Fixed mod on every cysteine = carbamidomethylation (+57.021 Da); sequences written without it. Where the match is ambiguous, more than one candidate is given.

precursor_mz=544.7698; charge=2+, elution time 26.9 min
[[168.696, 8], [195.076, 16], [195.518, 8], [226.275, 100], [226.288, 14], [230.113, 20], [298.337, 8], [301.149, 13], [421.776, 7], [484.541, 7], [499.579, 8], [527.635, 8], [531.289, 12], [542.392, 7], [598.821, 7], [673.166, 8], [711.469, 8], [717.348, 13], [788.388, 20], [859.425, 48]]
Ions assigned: 859.425 = y9, 788.388 = y8, 230.113 = b2, 301.149 = b3, 717.348 = y7, 531.289 = y5
Likeliest peptide: TQAAADVAEGR
Probability: 0.90
Modified residues: none
Molecular formula: C43H73N15O18
Precursor mass error: -0.7 ppm
Intensity explained: 37%
Protein: Probable bifunctional methylthioribulose-1-phosphate dehydratase/enolase-phosphatase E1 (CHLRE_01g016528v5, A0A2K3E5R9)
Taxon: Chlamydomonas reinhardtii
Neutral mass: 1087.525 Da
Order not shown by the fragments: T1-Q2, A5-D6, V7-R11

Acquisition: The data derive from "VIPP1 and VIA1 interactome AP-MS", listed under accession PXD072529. Species listed for the study: Synechocystis sp. PCC 6803 and Chlamydomonas reinhardtii. The sample: extract: co-immunoprecipitation eluate, in-gel trypsin digest. The digest was prepared with trypsin. For these spectra the fragmentation method was HCD.